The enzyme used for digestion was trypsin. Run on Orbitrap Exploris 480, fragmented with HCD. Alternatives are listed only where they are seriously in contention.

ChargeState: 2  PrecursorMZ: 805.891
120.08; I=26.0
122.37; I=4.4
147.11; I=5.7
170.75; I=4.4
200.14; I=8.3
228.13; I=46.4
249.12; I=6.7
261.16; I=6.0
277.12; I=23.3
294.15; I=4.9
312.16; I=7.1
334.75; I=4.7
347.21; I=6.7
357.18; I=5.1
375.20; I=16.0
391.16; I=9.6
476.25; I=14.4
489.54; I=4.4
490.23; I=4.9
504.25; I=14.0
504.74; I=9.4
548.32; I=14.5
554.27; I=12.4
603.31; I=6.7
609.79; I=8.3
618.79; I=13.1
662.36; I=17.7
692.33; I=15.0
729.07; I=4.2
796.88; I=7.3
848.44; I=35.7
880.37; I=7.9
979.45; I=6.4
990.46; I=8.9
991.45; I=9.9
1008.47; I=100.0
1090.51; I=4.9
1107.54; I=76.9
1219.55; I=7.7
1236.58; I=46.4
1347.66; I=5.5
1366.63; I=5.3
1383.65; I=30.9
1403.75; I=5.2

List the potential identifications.
GGIFEVC(+57.02)WNSRGTK - 0.99

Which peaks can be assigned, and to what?
* 147.11 = y1
* 548.32 = y5
* 662.36 = y6
* 848.44 = y7
* 1008.47 = y8
* 504.74 = y8^2
* 1107.54 = y9
* 554.27 = y9^2
* 1236.58 = y10
* 618.79 = y10^2
* 1383.65 = y11
* 692.33 = y11^2
* 228.13 = b3
* 375.20 = b4
* 504.25 = b5
* 603.31 = b6
* 990.46 = y8-H2O
* 991.45 = y8-NH3
* 1090.51 = y9-NH3
* 1219.55 = y10-NH3
* 609.79 = y10-H2O^2
* 1366.63 = y11-NH3
* 200.14 = a3
* 347.21 = a4
* 476.25 = a5
* 796.88 = prec-H2O^2
* 249.12 = int. FE-CO
* 261.16 = int. IF
* 277.12 = int. FE
* 120.08 = F immonium

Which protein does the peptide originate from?
F-box-like/WD repeat-containing protein TBL1XR1 (LOC113492719, A0A7E5VCX7), residues 475 to 488.